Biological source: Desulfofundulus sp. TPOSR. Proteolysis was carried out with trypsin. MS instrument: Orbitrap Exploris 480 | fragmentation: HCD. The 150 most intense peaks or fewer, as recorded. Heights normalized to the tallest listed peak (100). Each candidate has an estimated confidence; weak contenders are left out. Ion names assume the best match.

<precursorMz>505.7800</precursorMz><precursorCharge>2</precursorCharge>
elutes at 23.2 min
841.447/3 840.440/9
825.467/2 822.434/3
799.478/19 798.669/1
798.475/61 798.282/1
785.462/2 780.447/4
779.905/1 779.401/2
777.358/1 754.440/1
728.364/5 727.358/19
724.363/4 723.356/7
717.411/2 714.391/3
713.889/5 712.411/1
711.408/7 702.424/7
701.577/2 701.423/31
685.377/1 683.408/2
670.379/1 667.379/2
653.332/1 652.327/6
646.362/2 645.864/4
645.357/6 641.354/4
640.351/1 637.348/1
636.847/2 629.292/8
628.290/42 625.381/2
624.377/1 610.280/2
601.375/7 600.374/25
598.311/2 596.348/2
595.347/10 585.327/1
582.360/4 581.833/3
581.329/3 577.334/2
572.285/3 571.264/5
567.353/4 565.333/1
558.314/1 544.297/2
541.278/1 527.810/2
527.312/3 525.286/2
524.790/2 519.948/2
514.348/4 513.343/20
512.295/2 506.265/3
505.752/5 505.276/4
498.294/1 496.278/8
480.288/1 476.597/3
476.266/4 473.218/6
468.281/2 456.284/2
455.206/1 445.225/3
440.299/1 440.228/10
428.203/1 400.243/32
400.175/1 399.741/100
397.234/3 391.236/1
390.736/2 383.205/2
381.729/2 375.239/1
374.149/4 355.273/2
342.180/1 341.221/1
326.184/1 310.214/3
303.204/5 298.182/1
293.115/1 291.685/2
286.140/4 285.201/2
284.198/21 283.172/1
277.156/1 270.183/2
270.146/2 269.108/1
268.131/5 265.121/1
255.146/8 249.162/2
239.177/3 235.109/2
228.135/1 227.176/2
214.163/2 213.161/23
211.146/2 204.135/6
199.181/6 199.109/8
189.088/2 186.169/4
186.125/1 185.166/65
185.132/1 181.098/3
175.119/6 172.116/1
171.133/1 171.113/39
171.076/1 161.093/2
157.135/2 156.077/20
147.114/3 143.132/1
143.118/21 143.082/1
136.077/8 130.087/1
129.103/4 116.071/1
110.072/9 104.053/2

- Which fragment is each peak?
  y7 (628.290); b2 (171.113); b3 (284.198); a2 (143.118); y1 (156.077); y8 (727.358); y5 (440.228); y9 (840.440); imm. H (110.072); y2 (255.146); y7 iso1 (629.292); y6 (571.264); y8 iso1 (728.364); y6^2+ (286.140); y9 iso1 (841.447); b3 iso1 (285.201); y4 (383.205); imm. M (104.053); int LVG (270.183); b2 iso1 (172.116); int GAV (228.135); b8 (685.377); y3 (326.184)

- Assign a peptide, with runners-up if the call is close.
  AVLVGMGGAVH
Confidence: secure, 99%

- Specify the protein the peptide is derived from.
  Adenylyl-sulfate reductase subunit alpha (aprA, A0A6N7ITY8, Desulfofundulus thermobenzoicus), residues 195 to 205; it is shared, with other genes numbering 2.

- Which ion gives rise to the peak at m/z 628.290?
  The peak at m/z 628.290 comes from y7, that is, the last 7 residues (GMGGAVH), charge 1+.

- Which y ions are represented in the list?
  y1, y2, y3, y4, y5, y6, y7, y8 and y9.